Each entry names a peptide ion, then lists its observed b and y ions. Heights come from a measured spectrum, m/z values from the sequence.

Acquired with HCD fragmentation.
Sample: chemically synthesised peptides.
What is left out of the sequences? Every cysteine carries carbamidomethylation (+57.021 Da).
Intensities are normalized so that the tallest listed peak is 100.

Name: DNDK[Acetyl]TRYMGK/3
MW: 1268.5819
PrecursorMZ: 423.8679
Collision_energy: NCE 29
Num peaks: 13
147.113 42 y1
204.134 39 y2
230.077 13 b2
327.673 24 y5 2+
335.175 16 y3
345.104 3 b3
378.197 100 y6 2+
463.250 54 y7 2+
498.238 14 y4
520.763 86 y8 2+
577.785 11 y9 2+
654.339 7 y5
755.387 18 y6

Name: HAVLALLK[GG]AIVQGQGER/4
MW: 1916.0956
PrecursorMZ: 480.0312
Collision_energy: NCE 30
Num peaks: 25
175.119 12 y1
209.103 20 b2
245.124 4 y4 2+
304.162 4 y2
308.172 18 b3
337.664 4 y6 2+
361.183 40 y3
387.199 5 y7 2+
421.256 31 b4
480.803 6 b8 2+
489.242 16 y4
492.293 89 b5
516.322 5 b9 2+
546.263 100 y5
572.864 7 b10 2+
600.328 36 y10 2+
605.377 74 b6
622.398 5 b11 2+
656.870 17 y11 2+
674.322 49 y6
718.461 34 b7
773.390 25 y7
886.474 16 y8
957.511 17 y9
960.599 4 b8

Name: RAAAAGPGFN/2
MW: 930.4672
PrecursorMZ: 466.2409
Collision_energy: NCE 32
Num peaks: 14
133.061 58 y1
249.643 3 b6 2+
280.129 13 y2
298.169 7 b7 2+
299.183 3 b3
326.680 5 b8 2+
370.220 8 b4
434.203 11 y4
441.257 18 b5
491.225 4 y5
498.278 74 b6
633.299 4 y7
652.353 100 b8
799.421 27 b9

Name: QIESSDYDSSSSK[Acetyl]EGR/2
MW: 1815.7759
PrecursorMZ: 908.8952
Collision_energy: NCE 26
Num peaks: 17
232.140 30 y2
242.150 37 b2
361.183 16 y3
371.193 26 b3
440.212 7 y8 2+
618.321 26 y5
705.353 35 y6
723.803 10 y13 2+
788.324 11 y14 2+
792.385 38 y7
879.417 57 y8
994.444 100 y9
1157.507 64 y10
1272.534 53 y11
1359.566 48 y12
1446.598 53 y13
1575.641 64 y14

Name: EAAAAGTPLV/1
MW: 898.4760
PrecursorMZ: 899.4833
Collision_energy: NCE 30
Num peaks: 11
201.087 8 b2
272.124 28 b3
328.223 3 y3
343.161 35 b4
414.198 30 b5
429.271 100 y4
471.220 42 b6
486.292 38 y5
557.329 14 y6
628.366 6 y7
699.404 2 y8

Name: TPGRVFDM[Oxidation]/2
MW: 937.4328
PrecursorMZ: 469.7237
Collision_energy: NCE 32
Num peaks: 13
166.053 41 y1
199.108 7 b2
281.080 24 y2
387.201 81 b7 2+
412.230 9 b4
419.200 100 y7 2+
428.149 3 y3
511.299 7 b5
658.367 10 b6
683.318 4 y5
740.340 52 y6
773.394 51 b7
837.392 29 y7